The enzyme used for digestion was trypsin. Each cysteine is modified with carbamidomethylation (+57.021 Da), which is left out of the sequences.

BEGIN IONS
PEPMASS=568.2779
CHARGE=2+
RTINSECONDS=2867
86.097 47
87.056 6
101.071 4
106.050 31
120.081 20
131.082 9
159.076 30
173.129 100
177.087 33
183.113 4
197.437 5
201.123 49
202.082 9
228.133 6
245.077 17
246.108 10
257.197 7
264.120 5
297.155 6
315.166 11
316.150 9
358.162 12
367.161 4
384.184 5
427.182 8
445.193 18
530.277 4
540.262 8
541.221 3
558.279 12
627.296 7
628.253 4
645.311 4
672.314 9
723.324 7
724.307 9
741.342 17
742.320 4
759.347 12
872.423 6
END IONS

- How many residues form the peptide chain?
  Length: 11 residues.

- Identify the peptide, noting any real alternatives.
  1) TVDELSNLSAS (high, 99%)

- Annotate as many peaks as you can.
  imm L/I = 86.10 | imm N = 87.06 | y1 = 106.05 | y2-H2O = 159.08 | a2 = 173.13 | y2 = 177.09 | b2-H2O = 183.11 | b2 = 201.12 | internal SN = 202.08 | internal NL = 228.13 | internal DE = 245.08 | y3-H2O = 246.11 | y3 = 264.12 | internal LSN-H2O = 297.16 | internal LSN = 315.17 | b3 = 316.15 | internal DEL = 358.16 | b4-H2O = 427.18 | b4 = 445.19 | b5-H2O = 540.26 | b5 = 558.28 | b6-H2O = 627.30 | b6 = 645.31 | b7-H2O = 741.34 | b7-NH3 = 742.32 | b7 = 759.35

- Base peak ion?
  The ion at m/z 173.129 is a2, corresponding to the first 2 residues (TV), charge 1+, minus CO.

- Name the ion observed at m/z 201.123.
  It is b2 at m/z 201.123: the first 2 residues (TV), charge 1+.